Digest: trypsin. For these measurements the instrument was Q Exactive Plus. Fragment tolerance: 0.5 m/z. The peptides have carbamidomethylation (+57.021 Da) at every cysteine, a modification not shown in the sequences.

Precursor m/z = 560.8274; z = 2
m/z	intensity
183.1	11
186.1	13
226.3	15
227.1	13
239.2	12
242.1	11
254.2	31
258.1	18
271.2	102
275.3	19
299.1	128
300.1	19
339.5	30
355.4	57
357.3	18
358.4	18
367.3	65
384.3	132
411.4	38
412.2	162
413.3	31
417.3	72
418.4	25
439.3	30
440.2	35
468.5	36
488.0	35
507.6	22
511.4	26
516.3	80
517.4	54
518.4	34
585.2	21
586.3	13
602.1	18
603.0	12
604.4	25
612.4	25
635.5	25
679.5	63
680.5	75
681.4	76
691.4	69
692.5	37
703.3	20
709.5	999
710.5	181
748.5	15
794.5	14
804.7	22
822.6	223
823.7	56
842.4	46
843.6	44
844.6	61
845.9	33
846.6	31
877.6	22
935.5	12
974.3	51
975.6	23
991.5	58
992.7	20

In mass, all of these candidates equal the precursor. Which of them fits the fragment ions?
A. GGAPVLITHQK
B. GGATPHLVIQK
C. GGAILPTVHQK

Final answer: C, GGAILPTVHQK.

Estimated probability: 99%
Assigned peaks:
511.4: y4+
612.4: y5+
822.6: y7+
299.1: b4+
846.6: b9+
271.2: a4+
384.3: a5+
681.4: a8+
412.2: y3+ or b5+
709.5: y6+ or b8+
823.7: y7+ 13C